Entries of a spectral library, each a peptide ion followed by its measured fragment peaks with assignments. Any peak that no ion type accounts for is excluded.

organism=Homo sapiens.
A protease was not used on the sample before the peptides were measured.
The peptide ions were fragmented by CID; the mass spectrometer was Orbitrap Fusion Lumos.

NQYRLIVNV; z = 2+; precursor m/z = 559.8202
214.118,10 [y2-H2O]
232.129,29 [y2]
243.109,8 [b2]
331.196,27 [y3]
492.765,19 [b8-NH3++]
501.279,62 [b8++]
675.353,7 [b5]
788.440,84 [b6]
876.528,27 [y7]
887.508,100 [b7]
Probability correct: 0.99

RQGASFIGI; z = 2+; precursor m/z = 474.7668
171.113,3 [y2-H2O]
189.123,28 [y2]
302.207,8 [y3]
380.708,12 [b7++]
400.213,8 [b8-H2O++]
409.219,17 [b8++]
413.224,4 [b4]
536.307,2 [y5]
647.326,20 [b6]
760.409,100 [b7]
817.432,28 [b8]
Probability correct: 0.90
Runners-up: RQGASFLGI [0.05]

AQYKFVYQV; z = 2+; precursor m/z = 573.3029
409.208,21 [y3]
474.230,13 [b4-NH3]
506.249,19 [b8-NH3++]
514.763,100 [b8++]
737.400,51 [b6]
900.466,37 [b7]
946.502,43 [y7]
Probability correct: 0.99